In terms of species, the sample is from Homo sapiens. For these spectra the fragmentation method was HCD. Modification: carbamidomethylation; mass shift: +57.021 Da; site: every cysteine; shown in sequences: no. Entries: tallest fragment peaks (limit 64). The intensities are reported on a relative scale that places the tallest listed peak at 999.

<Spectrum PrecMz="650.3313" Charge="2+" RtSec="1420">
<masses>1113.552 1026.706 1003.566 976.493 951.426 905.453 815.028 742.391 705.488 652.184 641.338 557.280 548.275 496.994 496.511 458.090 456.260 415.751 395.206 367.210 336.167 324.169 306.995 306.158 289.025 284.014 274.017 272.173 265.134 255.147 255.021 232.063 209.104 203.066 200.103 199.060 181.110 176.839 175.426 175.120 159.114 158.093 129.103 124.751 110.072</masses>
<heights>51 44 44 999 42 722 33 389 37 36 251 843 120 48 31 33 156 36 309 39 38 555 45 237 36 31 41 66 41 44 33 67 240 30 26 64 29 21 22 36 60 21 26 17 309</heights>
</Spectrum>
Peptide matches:
1. SVHAYTGQPSPR	almost certain
Modified residues: none
Molecular formula: C56H86N18O18
Calculated mass: 1298.6367 Da
Error: +8.7 ppm
Share of listed intensity explained: 86%
Cleavages seen: 8 of 11
Species: Homo sapiens
Residues whose order the peaks leave open: S1-V2, G7-Q8, P9-S10
Peaks accounted for: 976.493 y9 | 557.280 y10²⁺ | 905.453 y8 | 324.169 b3 | 742.391 y7 | 395.206 b4 | 110.072 imm H | 641.338 y6 | 209.104 internal-HA | 306.158 b3-H2O | 456.260 y4 | 548.275 y10-H2O²⁺ | 272.173 y2 | 159.114 a2 | 1113.552 y10 | 255.147 y2-NH3 | 367.210 a4 | 175.120 y1 | 181.110 internal-HA-CO | 158.093 y1-NH3